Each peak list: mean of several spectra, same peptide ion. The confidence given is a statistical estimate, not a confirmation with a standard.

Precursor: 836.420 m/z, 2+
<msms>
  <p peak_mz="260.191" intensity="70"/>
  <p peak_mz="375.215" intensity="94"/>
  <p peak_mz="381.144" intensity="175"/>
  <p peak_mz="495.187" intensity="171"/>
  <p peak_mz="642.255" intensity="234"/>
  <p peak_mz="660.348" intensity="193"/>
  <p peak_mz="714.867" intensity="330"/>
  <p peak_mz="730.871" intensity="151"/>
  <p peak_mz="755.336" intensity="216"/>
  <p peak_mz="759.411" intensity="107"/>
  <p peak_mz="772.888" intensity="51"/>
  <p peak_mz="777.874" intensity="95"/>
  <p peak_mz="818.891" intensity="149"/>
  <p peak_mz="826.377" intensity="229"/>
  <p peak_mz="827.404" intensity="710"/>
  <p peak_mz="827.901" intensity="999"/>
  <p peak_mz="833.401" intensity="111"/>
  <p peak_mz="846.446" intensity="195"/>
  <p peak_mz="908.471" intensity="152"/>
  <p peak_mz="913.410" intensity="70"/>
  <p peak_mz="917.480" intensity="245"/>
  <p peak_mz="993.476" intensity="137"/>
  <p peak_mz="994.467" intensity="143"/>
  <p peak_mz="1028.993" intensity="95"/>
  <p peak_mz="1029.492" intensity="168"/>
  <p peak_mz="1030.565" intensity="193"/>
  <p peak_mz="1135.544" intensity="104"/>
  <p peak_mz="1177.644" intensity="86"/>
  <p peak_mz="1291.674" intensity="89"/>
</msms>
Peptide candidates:
  ENHNFLASVGLDDLK (confidence 99%)
Modifications: none
Explained intensity: 79%
Fragment matches: 260.191 = y2, 375.215 = y3, 381.144 = b3, 495.187 = b4, 642.255 = b5, 660.348 = y6, 714.867 = y13++, 755.336 = b6, 759.411 = y7, 826.377 = b7, 827.404 = p-H2O++, 827.901 = p-NH3++, 846.446 = y8, 913.410 = b8, 917.480 = y9, 994.467 = b9-H2O, 1030.565 = y10, 1177.644 = y11, 1291.674 = y12

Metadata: The biological source of the sample is Zea mays. The spectra were recorded with CID fragmentation.